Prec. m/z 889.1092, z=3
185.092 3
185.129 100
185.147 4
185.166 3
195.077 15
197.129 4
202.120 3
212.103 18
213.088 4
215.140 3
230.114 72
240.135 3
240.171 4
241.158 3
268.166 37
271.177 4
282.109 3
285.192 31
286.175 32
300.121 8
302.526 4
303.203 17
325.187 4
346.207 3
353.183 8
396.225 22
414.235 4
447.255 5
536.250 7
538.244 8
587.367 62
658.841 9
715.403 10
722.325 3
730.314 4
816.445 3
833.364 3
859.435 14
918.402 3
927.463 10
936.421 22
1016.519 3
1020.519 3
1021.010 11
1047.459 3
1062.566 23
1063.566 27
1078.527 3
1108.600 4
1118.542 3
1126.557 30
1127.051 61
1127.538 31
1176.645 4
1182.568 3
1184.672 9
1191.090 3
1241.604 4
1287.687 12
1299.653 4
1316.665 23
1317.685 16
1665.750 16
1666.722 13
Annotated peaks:
587.367  y4
816.445  y6
1016.519  y8
1316.665  y11
658.841  y11 2+
927.463  y15 2+
1020.519  y17 2+
1126.557  y19 2+
185.129  b2
286.175  b3
414.235  b4
271.177  y2-NH3
1299.653  y11-NH3
268.166  b3-H2O
396.225  b4-H2O
1118.542  b10-NH3
282.109  internal-PDS-H2O
300.121  internal-PDS
536.250  internal-PDSVH
538.244  internal-HWVD
722.325  internal-PDSVHW
1127.051  y19 2+ 13C
Likeliest peptide: AITQPDSVHWVDGSRAENDWLLR
Estimated probability: 45%
Other possibilities: ALTQPDSVHWVDGSRAENDWLLR [45%]
Mass alone cannot separate the I and L versions.
Neutral mass: 2664.306 Da

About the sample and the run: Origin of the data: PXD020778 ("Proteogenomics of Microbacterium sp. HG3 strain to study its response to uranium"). The sample analysed here came from Microbacterium sp. The digestion used trypsin. The instrument in this experiment was Q Exactive HF.